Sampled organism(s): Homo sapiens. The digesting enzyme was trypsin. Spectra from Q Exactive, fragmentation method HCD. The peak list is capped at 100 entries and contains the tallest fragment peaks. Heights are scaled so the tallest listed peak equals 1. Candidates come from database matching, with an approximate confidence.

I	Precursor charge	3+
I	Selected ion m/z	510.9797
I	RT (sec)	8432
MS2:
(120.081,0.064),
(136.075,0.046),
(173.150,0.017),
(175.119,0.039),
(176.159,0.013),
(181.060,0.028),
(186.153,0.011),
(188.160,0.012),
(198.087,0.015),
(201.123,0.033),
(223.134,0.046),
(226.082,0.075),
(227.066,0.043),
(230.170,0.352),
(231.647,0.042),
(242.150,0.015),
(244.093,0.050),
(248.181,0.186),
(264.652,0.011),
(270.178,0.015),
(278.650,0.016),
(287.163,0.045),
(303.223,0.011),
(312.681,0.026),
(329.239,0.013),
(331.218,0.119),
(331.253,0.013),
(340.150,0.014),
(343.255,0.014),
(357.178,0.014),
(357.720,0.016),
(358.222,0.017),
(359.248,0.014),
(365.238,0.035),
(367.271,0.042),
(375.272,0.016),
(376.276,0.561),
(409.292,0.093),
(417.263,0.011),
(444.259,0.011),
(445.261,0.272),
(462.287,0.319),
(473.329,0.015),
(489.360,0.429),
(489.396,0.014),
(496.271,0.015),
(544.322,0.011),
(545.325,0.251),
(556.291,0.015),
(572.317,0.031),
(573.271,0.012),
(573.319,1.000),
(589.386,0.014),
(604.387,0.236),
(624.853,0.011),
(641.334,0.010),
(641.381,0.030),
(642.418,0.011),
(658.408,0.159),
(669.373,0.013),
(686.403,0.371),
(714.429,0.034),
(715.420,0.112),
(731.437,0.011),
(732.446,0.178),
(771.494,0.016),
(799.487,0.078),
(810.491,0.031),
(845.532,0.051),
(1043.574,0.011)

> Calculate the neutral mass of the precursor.
Mass (neutral) 1529.917 Da, computed as (m/z − 1.00728) × 3.

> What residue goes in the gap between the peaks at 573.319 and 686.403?
Between the peaks lies a gap of 113.084, matching leucine or isoleucine (L/I), for which the residue mass is 113.084.

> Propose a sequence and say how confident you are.
[+229.1629]-TNQLLQDIK[+229.1629] (99%)

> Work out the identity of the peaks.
{"376.276": "y1", "489.360": "y2", "604.387": "y3", "732.446": "y4", "845.532": "y5", "331.218": "b1", "445.261": "b2", "573.319": "b3", "686.403": "b4", "799.487": "b5", "359.248": "y1-17", "714.429": "y4-18", "715.420": "y4-17", "357.720": "y4-18^2", "556.291": "b3-17", "669.373": "b4-17", "303.223": "a1", "417.263": "a2", "545.325": "a3", "658.408": "a4", "771.494": "a5", "242.150": "QL internal", "244.093": "QD internal", "357.178": "LQD internal", "230.170": "cleaved tag"}

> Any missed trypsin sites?
No missed cleavages.